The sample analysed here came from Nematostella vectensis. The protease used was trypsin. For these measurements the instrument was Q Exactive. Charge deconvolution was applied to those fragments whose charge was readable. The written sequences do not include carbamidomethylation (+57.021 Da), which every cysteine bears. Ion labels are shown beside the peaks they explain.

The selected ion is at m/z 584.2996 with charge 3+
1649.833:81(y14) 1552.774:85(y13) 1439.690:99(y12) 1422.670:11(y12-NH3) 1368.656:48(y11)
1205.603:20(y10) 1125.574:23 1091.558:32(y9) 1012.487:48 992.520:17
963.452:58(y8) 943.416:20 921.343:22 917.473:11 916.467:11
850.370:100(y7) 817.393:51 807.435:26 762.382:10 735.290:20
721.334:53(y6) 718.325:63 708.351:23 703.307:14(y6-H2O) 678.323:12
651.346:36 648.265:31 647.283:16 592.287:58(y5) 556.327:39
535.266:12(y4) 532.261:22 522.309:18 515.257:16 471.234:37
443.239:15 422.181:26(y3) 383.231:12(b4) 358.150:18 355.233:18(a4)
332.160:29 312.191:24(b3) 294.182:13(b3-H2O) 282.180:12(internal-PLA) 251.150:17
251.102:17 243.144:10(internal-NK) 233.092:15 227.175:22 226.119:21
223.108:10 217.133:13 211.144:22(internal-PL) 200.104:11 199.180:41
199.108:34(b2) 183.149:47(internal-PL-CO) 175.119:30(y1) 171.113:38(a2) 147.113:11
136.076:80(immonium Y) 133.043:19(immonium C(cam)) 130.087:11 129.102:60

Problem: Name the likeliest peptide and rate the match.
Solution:
#1 TPLAYNKIEEGLSCR	99%

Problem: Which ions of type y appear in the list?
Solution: y1, y3, y4, y5, y6, y7, y8, y9, y10, y11, y12, y13 and y14.

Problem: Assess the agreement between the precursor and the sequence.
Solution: The calculated m/z is 584.2979, so the error is +2.9 ppm.

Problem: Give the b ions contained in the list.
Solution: b2, b3 and b4.